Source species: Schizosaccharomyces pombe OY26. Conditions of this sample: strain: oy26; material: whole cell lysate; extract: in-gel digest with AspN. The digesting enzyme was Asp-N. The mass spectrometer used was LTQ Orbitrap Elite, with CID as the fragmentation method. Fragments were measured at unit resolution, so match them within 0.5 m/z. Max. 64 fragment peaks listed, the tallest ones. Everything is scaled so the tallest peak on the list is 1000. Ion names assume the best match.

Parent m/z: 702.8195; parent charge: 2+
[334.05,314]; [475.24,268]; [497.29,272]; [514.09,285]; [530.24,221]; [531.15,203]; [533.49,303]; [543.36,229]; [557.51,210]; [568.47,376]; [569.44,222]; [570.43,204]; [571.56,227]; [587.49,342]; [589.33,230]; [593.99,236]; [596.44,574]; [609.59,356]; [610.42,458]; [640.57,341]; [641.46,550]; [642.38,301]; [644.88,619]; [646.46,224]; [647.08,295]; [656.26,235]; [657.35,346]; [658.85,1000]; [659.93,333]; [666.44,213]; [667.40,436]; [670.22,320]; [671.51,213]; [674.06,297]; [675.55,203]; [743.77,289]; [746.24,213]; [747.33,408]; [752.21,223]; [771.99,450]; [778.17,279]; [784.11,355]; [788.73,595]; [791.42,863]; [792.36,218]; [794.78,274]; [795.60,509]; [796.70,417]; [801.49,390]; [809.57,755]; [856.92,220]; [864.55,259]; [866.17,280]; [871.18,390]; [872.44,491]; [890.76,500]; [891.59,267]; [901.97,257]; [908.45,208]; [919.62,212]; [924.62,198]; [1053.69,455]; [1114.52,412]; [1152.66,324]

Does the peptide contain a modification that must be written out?
No reportable modification.

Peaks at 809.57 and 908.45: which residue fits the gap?
Delta = 98.88; match: valine (V) (residue mass 99.07).

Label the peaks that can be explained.
809.57: y7
596.44: b5
872.44: b7
1114.52: b9
334.05: b3
533.49: y5
497.29: b4
908.45: y8

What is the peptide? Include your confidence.
DAFYVFEELNGT (0.99)

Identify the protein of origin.
Probable coatomer subunit epsilon (sec28, O74767), residues 181 to 192.

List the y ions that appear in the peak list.
y5, y7 and y8.